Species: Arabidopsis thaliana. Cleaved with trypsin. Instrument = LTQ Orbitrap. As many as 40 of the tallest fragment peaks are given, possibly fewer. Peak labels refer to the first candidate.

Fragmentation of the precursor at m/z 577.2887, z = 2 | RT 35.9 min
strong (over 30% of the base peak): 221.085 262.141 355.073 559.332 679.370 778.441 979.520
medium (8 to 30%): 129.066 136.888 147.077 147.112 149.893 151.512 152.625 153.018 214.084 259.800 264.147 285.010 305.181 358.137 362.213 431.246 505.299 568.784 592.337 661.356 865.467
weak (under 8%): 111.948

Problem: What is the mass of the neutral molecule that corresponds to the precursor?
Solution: With 1.00728 as the proton mass, (m/z − 1.00728) × 2 = 1152.563 Da.

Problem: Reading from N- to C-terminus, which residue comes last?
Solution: Lysine, K.

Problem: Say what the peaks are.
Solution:
- y7, 679.370
- y11, 979.520
- y8, 778.441
- y9, 865.467
- y3, 305.181
- b5-H2O, 358.137
- a2, 147.077
- y1, 147.112
- y7-H2O, 661.356
- b3-H2O, 214.084
- prec-NH3²⁺, 568.784
- y5, 505.299
- y6, 592.337

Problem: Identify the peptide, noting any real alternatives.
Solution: SSGGSVSSSLASK
How sure: 99%

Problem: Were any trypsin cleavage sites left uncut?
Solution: It has none.

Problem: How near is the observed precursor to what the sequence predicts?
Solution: The computed m/z is 577.2884; the error is therefore +0.5 ppm.